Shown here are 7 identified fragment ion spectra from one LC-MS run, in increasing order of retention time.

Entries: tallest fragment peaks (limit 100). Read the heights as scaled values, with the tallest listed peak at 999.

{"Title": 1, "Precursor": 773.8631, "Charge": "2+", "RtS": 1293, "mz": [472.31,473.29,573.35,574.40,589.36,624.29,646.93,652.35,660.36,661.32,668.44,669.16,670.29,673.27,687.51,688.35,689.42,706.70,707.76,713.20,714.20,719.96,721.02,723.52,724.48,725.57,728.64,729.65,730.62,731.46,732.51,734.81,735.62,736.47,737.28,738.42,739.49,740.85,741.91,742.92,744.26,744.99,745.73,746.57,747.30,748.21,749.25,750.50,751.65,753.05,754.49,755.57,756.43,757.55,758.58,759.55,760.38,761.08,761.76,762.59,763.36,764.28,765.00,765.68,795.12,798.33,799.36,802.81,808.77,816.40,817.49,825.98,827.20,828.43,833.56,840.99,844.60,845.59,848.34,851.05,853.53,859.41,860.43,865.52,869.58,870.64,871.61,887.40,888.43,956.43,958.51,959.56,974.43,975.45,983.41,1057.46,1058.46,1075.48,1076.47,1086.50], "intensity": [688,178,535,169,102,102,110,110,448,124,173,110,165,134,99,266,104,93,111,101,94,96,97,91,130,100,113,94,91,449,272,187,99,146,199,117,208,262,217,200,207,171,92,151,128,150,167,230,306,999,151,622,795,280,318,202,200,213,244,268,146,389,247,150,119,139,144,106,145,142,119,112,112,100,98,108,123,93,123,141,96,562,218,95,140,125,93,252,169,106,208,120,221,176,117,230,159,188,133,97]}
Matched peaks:
472.31	y(4)+
473.29	y(4)+ iso1
573.35	y(5)+
574.40	y(5)+ iso1
589.36	b(5)+
660.36	y(6)+
661.32	y(6)+ iso1
688.35	b(6)+
689.42	b(6)+ iso1
731.46	y(7)+
732.51	y(7)+ iso1
765.00	p-H2O++
799.36	b(7)-NH3+
816.40	b(7)+
859.41	y(8)+
860.43	y(8)+ iso1
887.40	b(8)+
888.43	b(8)+ iso1
956.43	b(9)-H2O+
958.51	y(9)+
959.56	y(9)+ iso1
974.43	b(9)+
975.45	b(9)+ iso1
1075.48	b(10)+
1076.47	b(10)+ iso1
1086.50	y(10)+
What it could be:
1) TTEEQVQASTPCPR (confidence 0.90)
Protein: Ribosome biogenesis protein BOP1 (BOP1, Q14137) | Neutral mass: 1545.712 Da

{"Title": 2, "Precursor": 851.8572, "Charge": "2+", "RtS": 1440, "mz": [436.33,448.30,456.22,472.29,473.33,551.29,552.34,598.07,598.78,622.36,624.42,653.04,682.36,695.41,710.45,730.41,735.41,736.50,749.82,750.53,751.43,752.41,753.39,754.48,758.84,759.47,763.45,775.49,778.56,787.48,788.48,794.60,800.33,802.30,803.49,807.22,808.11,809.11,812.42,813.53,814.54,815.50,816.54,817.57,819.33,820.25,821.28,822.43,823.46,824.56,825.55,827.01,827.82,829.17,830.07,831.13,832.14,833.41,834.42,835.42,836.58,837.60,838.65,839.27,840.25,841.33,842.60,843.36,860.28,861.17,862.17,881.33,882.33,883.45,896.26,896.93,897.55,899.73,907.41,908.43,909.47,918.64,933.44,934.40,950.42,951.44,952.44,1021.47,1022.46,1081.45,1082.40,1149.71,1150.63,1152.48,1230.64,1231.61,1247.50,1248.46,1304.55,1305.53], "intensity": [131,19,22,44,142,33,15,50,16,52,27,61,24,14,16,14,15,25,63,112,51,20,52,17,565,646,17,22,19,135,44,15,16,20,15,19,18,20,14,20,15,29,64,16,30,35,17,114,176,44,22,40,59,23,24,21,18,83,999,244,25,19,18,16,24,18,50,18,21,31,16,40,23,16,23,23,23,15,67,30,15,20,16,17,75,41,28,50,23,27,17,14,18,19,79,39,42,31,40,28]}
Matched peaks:
456.22	b(5)+
551.29	y(5)+
552.34	y(5)+ iso1
622.36	y(6)+
682.36	b(7)+
751.43	y(7)+
752.41	y(7)+ iso1
753.39	b(8)+
754.48	b(8)+ iso1
758.84	y(15)++
822.43	y(8)+
950.42	y(9)+
951.44	y(9)+ iso1
1021.47	y(10)+
1022.46	y(10)+ iso1
1081.45	b(11)+
1082.40	b(11)+ iso1
1230.64	y(12)-NH3+
1231.61	y(12)-NH3+ iso1
1304.55	y(13)+
1305.53	y(13)+ iso1
What it could be:
1) ADPDGPEAQAEACSGER (confidence 0.90)
Protein: H/ACA ribonucleoprotein complex subunit 2 (NHP2, Q9NX24) | Neutral mass: 1701.700 Da

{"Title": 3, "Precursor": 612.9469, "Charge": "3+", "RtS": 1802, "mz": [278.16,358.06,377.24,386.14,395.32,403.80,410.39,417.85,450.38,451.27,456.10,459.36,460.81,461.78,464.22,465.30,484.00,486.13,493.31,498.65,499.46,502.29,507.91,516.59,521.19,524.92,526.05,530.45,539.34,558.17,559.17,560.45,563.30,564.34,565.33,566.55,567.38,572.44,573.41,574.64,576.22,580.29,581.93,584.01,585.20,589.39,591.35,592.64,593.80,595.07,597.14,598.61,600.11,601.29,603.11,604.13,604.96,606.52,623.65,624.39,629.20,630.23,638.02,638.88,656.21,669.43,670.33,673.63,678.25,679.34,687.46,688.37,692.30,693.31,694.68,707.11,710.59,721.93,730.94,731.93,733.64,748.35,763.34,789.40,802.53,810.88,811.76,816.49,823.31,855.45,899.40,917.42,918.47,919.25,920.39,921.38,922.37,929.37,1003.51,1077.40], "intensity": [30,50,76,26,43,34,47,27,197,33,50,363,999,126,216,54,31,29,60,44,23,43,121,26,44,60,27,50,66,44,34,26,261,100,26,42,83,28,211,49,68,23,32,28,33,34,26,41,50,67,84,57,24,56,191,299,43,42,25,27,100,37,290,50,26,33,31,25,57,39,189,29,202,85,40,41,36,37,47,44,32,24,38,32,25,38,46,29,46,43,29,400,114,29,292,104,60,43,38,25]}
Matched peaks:
278.16	y(2)+
377.24	y(3)+
450.38	b(8)-H2O++
459.36	b(8)++
460.81	y(8)++
464.22	y(4)+
465.30	y(4)+ iso1
507.91	b(9)++
563.30	y(5)+
564.34	y(5)+ iso1
573.41	b(10)++
638.02	b(11)++
687.46	b(12)++
692.30	y(6)+
693.31	y(6)+ iso1
789.40	b(7)+
917.42	b(8)+
918.47	b(8)+ iso1
920.39	y(8)+
921.38	y(8)+ iso1
What it could be:
1) DTGRTEEQPMEVSVCR (confidence 0.90)
Protein: Condensin-2 complex subunit H2 (NCAPH2, Q6IBW4) | Neutral mass: 1835.819 Da

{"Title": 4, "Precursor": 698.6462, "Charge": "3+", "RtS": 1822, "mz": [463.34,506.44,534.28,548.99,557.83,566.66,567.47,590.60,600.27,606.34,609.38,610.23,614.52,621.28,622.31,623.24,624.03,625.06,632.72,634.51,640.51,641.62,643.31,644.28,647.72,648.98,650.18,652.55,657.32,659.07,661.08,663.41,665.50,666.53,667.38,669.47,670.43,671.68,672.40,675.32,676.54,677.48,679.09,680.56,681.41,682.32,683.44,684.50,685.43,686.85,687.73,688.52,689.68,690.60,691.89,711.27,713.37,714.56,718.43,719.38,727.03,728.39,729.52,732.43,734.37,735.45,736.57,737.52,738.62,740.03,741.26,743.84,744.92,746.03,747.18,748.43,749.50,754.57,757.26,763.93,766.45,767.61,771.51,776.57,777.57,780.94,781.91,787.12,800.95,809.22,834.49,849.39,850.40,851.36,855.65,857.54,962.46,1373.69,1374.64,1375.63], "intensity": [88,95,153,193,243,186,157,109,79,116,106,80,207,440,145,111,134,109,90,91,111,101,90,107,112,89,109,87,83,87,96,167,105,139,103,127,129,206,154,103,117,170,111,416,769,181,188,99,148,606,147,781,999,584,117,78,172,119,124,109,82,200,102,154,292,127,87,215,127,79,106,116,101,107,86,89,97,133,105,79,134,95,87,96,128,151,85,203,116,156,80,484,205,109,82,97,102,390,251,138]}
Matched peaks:
534.28	y(5)+
566.66	b(11)++
621.28	y(6)+
622.31	y(6)+ iso1
680.56	b(13)++
734.37	y(7)+
735.45	y(7)+ iso1
737.52	b(14)++
740.03	y(15)-H2O++
780.94	b(15)++
849.39	y(8)+
850.40	y(8)+ iso1
962.46	y(9)+
What it could be:
1) QFQGHTDGASCIDISNDGTK (confidence 0.90)
Neutral mass: 2092.917 Da

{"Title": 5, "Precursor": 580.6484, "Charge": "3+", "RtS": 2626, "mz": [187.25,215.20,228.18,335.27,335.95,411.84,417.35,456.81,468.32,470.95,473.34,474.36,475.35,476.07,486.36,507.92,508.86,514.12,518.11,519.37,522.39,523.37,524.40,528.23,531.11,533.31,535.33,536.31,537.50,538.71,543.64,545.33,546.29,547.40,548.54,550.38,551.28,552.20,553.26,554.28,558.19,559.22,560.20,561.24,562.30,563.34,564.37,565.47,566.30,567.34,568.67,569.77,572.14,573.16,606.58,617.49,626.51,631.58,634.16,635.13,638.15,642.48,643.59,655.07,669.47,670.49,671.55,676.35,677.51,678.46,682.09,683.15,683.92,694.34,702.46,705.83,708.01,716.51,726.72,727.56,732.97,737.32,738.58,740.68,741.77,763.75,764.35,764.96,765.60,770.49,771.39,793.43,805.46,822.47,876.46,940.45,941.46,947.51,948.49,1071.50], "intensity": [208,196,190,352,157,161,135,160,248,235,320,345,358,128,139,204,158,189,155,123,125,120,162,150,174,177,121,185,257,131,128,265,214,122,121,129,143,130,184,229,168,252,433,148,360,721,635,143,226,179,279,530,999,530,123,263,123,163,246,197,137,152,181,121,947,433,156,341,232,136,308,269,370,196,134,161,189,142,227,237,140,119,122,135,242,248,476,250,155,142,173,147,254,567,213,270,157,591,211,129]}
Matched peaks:
335.27	y(6)++
470.95	b(8)++ or y(12)+++
473.34	y(4)+
474.36	y(8)++
536.31	b(9)++
553.26	a(5)+
669.47	y(6)+
670.49	y(6)+ iso1
676.35	b(6)-H2O+
694.34	b(6)+
705.83	y(12)++
770.49	y(13)++
793.43	b(7)+
940.45	b(8)+
941.46	b(8)+ iso1
947.51	y(8)+
948.49	y(8)+ iso1
1071.50	b(9)+
What it could be:
1) AEEHNIVFMPVIGKR (confidence 0.99)
Calculated monoisotopic mass: 1738.9189 Da | Protein: Tuftelin-interacting protein 11 (TFIP11, Q9UBB9) | Neutral mass: 1738.923 Da

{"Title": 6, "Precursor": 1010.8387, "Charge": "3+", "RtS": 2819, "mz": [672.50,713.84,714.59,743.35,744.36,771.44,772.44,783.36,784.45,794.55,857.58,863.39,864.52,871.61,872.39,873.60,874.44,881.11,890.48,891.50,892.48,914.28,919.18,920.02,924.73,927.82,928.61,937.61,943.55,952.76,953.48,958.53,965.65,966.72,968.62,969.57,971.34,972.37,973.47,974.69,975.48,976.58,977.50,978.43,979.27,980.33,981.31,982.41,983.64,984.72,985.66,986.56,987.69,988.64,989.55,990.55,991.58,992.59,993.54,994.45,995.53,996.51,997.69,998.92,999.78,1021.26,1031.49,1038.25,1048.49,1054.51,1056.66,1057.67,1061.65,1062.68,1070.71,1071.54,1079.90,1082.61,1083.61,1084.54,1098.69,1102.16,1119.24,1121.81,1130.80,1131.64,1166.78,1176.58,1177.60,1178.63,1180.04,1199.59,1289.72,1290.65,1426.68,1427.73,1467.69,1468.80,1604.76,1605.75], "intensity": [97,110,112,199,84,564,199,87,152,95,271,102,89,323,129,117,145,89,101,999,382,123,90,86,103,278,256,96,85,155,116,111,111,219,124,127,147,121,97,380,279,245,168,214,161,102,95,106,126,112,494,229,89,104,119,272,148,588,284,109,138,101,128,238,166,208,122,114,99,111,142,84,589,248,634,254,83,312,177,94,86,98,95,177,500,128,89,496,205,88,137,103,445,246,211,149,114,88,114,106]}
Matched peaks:
771.44	b(6)+
772.44	b(6)+ iso1
871.61	b(15)++
874.44	y(8)-NH3+
891.50	y(8)+
892.48	y(8)+ iso1
969.57	b(8)+
985.66	b(17)++
990.55	y(9)+
991.58	y(9)+ iso1
1021.26	b(18)++
1031.49	y(19)++
1061.65	y(10)+
1062.68	y(10)+ iso1
1070.71	b(19)++
1082.61	b(9)+
1083.61	b(9)+ iso1
1119.24	b(20)++
1130.80	y(21)++
1176.58	y(11)+
1177.60	y(11)+ iso1
1289.72	y(12)+
1290.65	y(12)+ iso1
1426.68	y(13)+
1427.73	y(13)+ iso1
1467.69	b(13)+
1468.80	b(13)+ iso1
1604.76	b(14)+
1605.75	b(14)+ iso1
What it could be:
1) RNSQWVPTLPNSSHHLDAVPCSTTINR (confidence 0.90)
Protein: SWI/SNF-related matrix-associated actin-dependent regulator of chromatin subfamily B member 1 (SMARCB1, Q12824) | Neutral mass: 3029.494 Da

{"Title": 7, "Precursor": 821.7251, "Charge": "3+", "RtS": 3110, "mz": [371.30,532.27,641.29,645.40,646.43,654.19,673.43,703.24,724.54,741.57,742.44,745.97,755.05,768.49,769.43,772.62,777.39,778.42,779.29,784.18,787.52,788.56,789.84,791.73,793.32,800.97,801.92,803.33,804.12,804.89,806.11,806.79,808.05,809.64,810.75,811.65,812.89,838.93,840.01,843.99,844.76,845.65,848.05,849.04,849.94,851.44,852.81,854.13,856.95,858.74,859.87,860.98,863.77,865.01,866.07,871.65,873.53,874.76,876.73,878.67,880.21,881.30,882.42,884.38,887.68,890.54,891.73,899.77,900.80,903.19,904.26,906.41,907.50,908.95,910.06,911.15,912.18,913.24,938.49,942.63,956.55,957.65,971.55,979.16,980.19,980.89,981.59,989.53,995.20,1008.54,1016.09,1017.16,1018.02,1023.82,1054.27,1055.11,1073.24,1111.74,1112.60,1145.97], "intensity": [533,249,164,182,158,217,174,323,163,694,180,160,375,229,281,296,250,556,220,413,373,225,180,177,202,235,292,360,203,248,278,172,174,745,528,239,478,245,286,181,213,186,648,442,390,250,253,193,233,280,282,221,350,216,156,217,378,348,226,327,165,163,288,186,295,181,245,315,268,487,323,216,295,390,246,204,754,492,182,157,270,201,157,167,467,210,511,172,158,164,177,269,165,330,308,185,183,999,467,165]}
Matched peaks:
641.29	b(5)+
673.43	y(12)++
703.24	y(17)+++
741.57	y(6)+ or y(18)+++
755.05	y(13)++
769.43	b(6)+
784.18	y(19)+++
848.05	y(14)++
912.18	y(15)++
1023.82	b(17)++
1054.27	y(17)++
1111.74	y(18)++
What it could be:
1) LQDFHQWYLAAYADHADSRR (confidence 0.99)
Calculated monoisotopic mass: 2462.1516 Da | Protein: Condensin-2 complex subunit H2 (NCAPH2, Q6IBW4) | Neutral mass: 2462.153 Da

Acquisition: Taxon: Homo sapiens. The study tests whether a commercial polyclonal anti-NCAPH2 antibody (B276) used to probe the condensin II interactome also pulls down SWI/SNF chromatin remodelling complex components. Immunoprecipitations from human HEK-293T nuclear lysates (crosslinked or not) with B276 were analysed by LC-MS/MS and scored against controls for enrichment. Immunoprecipitated proteins digested on beads; peptides on PepMap C18 trap and 50 cm PepMap C18 column, 4-32% ACN 90 min gradient; Orbitrap Fusion or Fusion Lumos, HCD fragmentation, ion-trap MS2, data-dependent acquisition. Recorded for this sample: extract: on-bead tryptic digest of immunoprecipitate; method: Orbitrap Fusion Lumos, 50 cm C18 column. The digestion used trypsin. Note that fragmentation was by CID. Fragment m/z values are accurate only to about 0.5.